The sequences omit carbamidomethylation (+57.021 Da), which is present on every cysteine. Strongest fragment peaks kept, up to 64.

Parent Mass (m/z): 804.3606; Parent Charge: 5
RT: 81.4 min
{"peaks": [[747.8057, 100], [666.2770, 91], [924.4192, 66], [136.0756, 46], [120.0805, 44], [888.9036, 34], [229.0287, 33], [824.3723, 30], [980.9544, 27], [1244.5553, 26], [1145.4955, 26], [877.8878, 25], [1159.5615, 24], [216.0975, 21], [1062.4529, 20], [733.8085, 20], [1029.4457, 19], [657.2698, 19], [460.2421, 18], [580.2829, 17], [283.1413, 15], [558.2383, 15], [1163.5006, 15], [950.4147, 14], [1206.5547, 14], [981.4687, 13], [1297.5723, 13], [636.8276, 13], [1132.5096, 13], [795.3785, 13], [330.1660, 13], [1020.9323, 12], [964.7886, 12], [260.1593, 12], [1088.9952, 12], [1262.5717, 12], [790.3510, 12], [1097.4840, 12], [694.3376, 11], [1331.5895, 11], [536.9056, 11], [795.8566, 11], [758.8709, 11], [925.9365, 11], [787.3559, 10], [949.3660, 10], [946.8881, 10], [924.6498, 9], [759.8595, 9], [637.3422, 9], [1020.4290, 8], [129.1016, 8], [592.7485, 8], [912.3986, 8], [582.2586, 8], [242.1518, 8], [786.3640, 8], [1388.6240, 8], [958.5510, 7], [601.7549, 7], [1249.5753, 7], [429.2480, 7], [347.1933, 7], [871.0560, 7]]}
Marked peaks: 460.24 -> y4 | 1159.56 -> y10 | 580.28 -> y10++ | 636.83 -> y11++ | 694.34 -> y12++ | 758.87 -> y13++ | 824.37 -> y14++ | 888.90 -> y15++ | 924.42 -> y16++ | 980.95 -> y17++ | 1089.00 -> y19++ | 1132.51 -> y20++ | 1262.57 -> y22++ | 558.24 -> b10++ | 601.75 -> b11++ | 666.28 -> b12++ | 747.81 -> b13++ | 877.89 -> b15++ | 1029.45 -> b18++ | 129.10 -> y1-H2O | 592.75 -> b11-H2O++ | 657.27 -> b12-H2O++ | 912.40 -> b16-H2O++ | 1020.43 -> b18-H2O++ | 1020.93 -> b18-NH3++ | 330.17 -> int(SEI) | 120.08 -> immonium F | 136.08 -> immonium Y
Suggested sequence: RTDSTHSSNESEYIFSSEIAEMEDIPSRTEEPSEK [high]
Modifications: none
Molecular formula: C166H257N45O69S
Error: -1.0 ppm
From protein: Unconventional myosin-Va (MYO5A, Q9Y4I1)
Position in protein: 1112-1146
Taxon: Homo sapiens
Residues whose order the peaks leave open: R1-E10, I14-F15, S17-E18, P26-E31, P32-K35

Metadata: Organism(s): Homo sapiens. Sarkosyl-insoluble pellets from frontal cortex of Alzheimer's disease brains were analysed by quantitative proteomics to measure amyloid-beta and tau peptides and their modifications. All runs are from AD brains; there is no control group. Recorded for this sample: material: frontal cortex; clinical group: Alzheimer's disease. Protease: trypsin. Spectra were acquired by HCD fragmentation; the instrument was Orbitrap Eclipse.